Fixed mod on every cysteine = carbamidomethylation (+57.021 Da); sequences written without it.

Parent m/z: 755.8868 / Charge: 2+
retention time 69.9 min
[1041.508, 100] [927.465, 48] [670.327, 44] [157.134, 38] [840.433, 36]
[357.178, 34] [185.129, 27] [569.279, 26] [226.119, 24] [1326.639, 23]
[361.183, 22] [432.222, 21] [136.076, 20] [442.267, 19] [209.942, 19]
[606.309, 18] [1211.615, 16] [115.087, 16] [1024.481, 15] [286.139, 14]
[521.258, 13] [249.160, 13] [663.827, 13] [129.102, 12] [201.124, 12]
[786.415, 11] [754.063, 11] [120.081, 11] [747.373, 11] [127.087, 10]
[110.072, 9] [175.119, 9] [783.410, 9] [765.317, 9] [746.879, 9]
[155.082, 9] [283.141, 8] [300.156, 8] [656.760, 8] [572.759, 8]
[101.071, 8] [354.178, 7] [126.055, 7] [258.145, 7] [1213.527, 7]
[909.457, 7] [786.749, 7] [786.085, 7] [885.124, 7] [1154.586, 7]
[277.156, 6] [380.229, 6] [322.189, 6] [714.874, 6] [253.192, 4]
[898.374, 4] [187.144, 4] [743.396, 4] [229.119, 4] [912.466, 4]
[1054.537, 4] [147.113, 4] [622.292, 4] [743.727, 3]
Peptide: ALDGINSGITHAGRE, 99%
Modifications: none
Calculated monoisotopic mass: 1509.7536 Da
Precursor error: +3.6 ppm
Bond coverage: 11 of 14
From protein: Suprabasin (SBSN, Q6UWP8)
Residues: 50-64
Organism: Homo sapiens
Measured neutral mass: 1509.759 Da
Residues the ladder does not order: A1-L2, G13-E15
Ions assigned: imm H 110.072; a_2 157.134; b_2 185.129; int LD-CO 201.124; int LD 229.119; int SGI 258.145; int LDG 286.139; b_3 300.156; b_4 357.178; y_3 361.183; y_4 432.222; y_10²⁺ 521.258; y_5 569.279; y_12²⁺ 606.309; y_13²⁺ 663.827; y_6 670.327; precursor-H2O²⁺ 746.879; precursor-NH3²⁺ 747.373; y_7 783.410; y_8 840.433; y_9-H2O 909.457; y_9 927.465; y_10-NH3 1024.481; y_10 1041.508; y_11 1154.586; y_12 1211.615; y_13 1326.639

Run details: Species: Homo sapiens. Recorded for this sample: material: stimulated saliva; extract: LysC and trypsin digest; method: nano-LC C18 reversed phase, Q Exactive HF, top12 DDA HCD. MS2 fragmentation method: HCD.